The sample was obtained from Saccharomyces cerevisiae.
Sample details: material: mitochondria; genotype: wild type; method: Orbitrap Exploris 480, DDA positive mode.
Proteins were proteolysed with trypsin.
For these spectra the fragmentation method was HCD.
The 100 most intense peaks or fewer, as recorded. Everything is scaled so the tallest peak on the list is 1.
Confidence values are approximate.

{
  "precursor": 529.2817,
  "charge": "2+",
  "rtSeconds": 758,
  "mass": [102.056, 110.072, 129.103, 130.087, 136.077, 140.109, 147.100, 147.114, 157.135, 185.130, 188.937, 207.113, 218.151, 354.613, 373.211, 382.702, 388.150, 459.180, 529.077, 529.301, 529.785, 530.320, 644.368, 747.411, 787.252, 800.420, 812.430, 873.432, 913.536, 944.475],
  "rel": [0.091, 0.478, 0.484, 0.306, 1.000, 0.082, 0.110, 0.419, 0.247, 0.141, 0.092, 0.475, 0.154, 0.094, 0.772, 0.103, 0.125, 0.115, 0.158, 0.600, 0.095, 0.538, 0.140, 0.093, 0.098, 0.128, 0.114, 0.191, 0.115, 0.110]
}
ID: IANDSAIPEK
Conf.: firm
Modified residues: none
Calculated monoisotopic mass: 1056.5451 Da
Share of listed intensity explained: 39%
Backbone bonds with an ion: 5 of 9
What each peak is: 373.21 y3+, 129.10 y1-H2O+, 147.11 y1+, 130.09 y1-NH3+, 157.14 a2+, 873.43 y8+, 185.13 b2+, 644.37 y6+, 388.15 internal ANDS, 944.48 y9+, 102.06 immonium E